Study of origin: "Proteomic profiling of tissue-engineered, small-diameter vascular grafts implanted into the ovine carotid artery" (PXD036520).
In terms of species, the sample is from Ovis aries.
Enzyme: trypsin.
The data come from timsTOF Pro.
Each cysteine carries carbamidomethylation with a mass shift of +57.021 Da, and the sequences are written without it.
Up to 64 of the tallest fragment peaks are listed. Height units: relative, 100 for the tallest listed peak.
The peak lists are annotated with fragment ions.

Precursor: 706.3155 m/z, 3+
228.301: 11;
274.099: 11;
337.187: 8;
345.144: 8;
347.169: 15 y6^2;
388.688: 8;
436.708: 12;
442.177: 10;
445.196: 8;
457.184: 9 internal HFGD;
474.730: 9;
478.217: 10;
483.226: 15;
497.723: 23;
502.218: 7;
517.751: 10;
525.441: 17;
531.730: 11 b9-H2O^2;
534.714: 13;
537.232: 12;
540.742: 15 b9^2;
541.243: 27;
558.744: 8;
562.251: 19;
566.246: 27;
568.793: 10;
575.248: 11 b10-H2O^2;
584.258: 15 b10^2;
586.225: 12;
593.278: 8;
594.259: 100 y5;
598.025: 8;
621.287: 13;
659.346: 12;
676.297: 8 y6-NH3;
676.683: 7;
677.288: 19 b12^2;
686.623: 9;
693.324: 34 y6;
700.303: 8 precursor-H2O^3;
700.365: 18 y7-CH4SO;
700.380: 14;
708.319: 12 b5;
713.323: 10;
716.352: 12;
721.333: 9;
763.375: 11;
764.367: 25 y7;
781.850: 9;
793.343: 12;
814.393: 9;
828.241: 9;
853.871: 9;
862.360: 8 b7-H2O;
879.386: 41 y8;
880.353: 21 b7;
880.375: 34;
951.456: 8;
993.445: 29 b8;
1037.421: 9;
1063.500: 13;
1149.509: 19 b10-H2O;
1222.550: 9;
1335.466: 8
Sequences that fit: {"FFEHFGDLSSADAVM(+15.99)NN(+0.98)AK": 0.50, "FFEHFGDLSSADAVM(+15.99)N(+0.98)NAK": 0.45}
Too few site-determining ions to place the modification firmly.
Neutral mass: 2115.925 Da